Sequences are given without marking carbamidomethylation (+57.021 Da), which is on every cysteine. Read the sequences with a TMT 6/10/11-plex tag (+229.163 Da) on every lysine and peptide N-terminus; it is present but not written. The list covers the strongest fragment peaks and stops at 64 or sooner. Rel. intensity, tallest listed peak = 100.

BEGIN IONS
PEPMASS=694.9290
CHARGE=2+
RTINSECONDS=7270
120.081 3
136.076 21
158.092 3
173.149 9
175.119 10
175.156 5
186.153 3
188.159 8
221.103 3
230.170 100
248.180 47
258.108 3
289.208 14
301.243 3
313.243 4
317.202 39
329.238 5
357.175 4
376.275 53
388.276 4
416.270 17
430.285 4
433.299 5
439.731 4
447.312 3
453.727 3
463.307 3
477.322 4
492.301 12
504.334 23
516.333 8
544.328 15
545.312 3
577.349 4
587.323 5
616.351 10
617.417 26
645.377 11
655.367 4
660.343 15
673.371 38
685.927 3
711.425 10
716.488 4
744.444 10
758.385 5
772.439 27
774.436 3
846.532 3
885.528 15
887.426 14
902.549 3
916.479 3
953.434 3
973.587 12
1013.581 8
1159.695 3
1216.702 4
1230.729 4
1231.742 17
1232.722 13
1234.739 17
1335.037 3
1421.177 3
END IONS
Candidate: SVQEVLQK
How sure: 0.99
Formula: C56[13C]8H111N13[15N]2O18 | Monoisotopic mass: 1387.8441 Da | Precursor mass error: -0.4 ppm | From protein: Origin recognition complex subunit 4 (ORC4, O43929) | Residues: 261-268
Annotated peaks: 376.28 [y1], 504.33 [y2], 617.42 [y3], 716.49 [y4], 973.59 [y6], 317.20 [b1], 416.27 [b2], 544.33 [b3], 673.37 [b4], 772.44 [b5], 885.53 [b6], 1013.58 [b7], 655.37 [b4-H2O], 289.21 [a1], 388.28 [a2], 516.33 [a3], 645.38 [a4], 744.44 [a5], 685.93 [precursor-H2O++], 258.11 [internal-QE], 357.18 [internal-VQE], 230.17 [tag ion]

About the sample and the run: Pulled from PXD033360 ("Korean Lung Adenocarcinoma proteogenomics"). The sample material stems from Homo sapiens. Experimental condition: material: lung tissue; clinical group: never-smoker lung adenocarcinoma without EGFR or ALK alteration; extract: tryptic peptides, high-pH reversed-phase fraction, global proteome; fraction: 6. Protein digestion was performed with trypsin. Which instrument and fragmentation? Q Exactive and HCD.